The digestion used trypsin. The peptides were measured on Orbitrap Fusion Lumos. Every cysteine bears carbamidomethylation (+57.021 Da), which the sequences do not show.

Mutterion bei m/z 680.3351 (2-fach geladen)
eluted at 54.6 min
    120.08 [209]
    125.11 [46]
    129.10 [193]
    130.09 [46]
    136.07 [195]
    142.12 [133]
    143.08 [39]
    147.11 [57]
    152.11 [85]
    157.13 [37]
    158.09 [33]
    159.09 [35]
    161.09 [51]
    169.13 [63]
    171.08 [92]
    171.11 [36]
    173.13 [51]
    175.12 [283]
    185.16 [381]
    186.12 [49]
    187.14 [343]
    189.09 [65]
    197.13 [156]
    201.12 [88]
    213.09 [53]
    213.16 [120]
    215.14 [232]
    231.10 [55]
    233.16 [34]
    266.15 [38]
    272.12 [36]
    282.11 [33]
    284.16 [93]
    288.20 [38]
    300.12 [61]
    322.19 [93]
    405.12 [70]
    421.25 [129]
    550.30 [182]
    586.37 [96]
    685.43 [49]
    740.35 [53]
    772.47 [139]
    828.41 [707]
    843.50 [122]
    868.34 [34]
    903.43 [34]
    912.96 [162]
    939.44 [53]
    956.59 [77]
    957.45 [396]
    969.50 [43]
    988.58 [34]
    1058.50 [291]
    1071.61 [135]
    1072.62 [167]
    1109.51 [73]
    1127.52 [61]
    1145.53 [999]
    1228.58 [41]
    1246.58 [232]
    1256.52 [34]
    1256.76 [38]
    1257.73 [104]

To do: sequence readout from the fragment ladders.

Given a precursor m/z of 680.3351 and a charge of 2+, the neutral mass equals 1358.656 Da.

The y series is read from the C-terminus and starts from water plus a proton (19.018):
y1 175.12: +156.10 = R
y2 322.19: +147.07 = F
y3 421.25: +99.06 = V
y4 550.30: +129.05 = E
y6 828.41: +278.11 = possibly D + Y, or F + M
y7 957.45: +129.04 = E
y8 1058.50: +101.05 = T
y9 1145.53: +87.03 = S
y10 1246.58: +101.05 = T
Taking the last y ion from MH+ leaves 113.08 = L/I

Reading, N- to C-terminus: LTSTE{278.11}EVFR (unresolved stretches are given as masses). Any L could be I.

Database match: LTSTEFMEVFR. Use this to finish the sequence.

FM weighs 278.109, for the gap of 278.11.
Total: 1358.654 Da calculated, 1358.656 Da from the precursor.

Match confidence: 99%
Ions assigned:
120.08	F immonium
158.09	y1-NH3+
161.09	internal-TS-CO
171.08	internal-TS-H2O
175.12	y1+
187.14	a2+
189.09	internal-TS
197.13	b2-H2O+
213.09	internal-TE-H2O
215.14	b2+
231.10	internal-TE
284.16	b3-H2O+
322.19	y2+
421.25	y3+
550.30	y4+
828.41	y6+
939.44	y7-H2O+
957.45	y7+
1058.50	y8+
1127.52	y9-H2O+
1145.53	y9+
1246.58	y10+